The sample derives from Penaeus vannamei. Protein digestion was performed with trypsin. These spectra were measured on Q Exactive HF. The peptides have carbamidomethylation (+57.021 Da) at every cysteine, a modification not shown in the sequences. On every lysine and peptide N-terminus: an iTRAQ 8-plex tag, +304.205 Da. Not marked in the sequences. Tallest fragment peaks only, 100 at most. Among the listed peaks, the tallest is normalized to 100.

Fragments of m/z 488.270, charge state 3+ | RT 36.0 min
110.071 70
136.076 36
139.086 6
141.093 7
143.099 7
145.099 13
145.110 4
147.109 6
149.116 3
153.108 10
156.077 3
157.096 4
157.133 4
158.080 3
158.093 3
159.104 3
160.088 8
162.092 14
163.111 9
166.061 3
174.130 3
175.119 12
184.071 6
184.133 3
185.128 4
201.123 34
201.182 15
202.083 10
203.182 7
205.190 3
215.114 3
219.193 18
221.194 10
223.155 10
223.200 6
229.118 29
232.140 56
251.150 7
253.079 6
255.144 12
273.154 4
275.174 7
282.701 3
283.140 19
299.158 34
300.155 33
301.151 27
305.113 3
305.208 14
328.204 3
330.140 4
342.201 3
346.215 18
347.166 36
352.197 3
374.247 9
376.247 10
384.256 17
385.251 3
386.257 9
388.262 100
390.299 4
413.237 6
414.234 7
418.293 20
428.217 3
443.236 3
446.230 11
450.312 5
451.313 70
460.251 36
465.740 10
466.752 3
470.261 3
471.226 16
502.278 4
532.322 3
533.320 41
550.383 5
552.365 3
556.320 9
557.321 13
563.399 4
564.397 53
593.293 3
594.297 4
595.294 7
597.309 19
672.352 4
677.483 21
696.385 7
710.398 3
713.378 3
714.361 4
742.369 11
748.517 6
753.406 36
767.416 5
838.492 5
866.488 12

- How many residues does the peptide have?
  10 amino acid residues.

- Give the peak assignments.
  175.119 (y1 +R); 232.140 (y2 +G); 347.166 (y3 +N(+0.98)); 460.251 (y4 +I); 597.309 (y5 +H); 299.158 (y5++); 710.398 (y6 +I); 767.416 (y7 +G); 465.740 (y8++ +Y); 418.293 (b1 +I); 533.320 (b2 +D); 696.385 (b3 +Y); 753.406 (b4 +G); 866.488 (b5 +I); 502.278 (b6++ +H); 158.093 (y1-NH3); 215.114 (y2-NH3); 330.140 (y3-NH3); 390.299 (a1); 838.492 (a5); 110.071 (imm H); 136.076 (imm Y)

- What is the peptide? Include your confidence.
  IDYGIHIN(+0.98)GR (near certain)

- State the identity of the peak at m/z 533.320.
  The signal at m/z 533.320 is annotated b2: the first 2 residues (ID), charge 1+.

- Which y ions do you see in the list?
  y1, y2, y3, y4, y5, y6, y7 and y8.

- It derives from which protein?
  Methionine aminopeptidase (C7M84_014954, A0A423SS39), residues 237 to 246.